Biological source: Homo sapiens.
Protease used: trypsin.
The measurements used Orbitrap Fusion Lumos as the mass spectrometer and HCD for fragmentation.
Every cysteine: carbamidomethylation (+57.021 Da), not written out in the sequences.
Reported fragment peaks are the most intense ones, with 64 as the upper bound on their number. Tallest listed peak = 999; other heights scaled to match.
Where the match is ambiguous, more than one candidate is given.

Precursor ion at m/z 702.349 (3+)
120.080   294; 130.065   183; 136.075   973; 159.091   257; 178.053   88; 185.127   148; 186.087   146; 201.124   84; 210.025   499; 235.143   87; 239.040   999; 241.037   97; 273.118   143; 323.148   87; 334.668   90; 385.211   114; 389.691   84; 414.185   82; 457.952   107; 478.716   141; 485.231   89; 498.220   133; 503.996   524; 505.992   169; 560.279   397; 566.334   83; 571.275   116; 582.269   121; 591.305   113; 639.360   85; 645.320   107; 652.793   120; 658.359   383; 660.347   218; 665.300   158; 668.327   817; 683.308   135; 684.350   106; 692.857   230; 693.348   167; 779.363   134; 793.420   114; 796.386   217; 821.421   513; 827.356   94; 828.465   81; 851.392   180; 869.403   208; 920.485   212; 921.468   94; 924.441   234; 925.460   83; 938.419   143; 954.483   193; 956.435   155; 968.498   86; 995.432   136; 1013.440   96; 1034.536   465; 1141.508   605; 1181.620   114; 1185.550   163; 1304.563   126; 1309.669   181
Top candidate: R[Label:13C(6)15N(4)]SLGYAYVNFQQPADAER[Label:13C(6)15N(4)]
Chance of being right: 0.99
Formula: C80[13C]12H137N19[15N]8O29; Calculated monoisotopic mass: 2104.0241 Da; Share of listed intensity explained: 39%; Backbone bonds with an ion: 10 of 17; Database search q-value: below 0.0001; Measured neutral mass: 2104.025 Da; Order not shown by the fragments: R1-A6, A14-D15, A16-E17
Ion assignments: 185.13 [y1]; 385.21 [y3]; 571.28 [y5]; 668.33 [y6]; 334.67 [y6++]; 796.39 [y7]; 924.44 [y8]; 1185.55 [y10]; 658.36 [b6]; 821.42 [b7]; 920.49 [b8]; 1034.54 [b9]; 1181.62 [b10]; 591.31 [b10++]; 1309.67 [b11]; 779.36 [y7-NH3]; 389.69 [y7-H2O++]; 120.08 [Imm-F]; 136.08 [Imm-Y]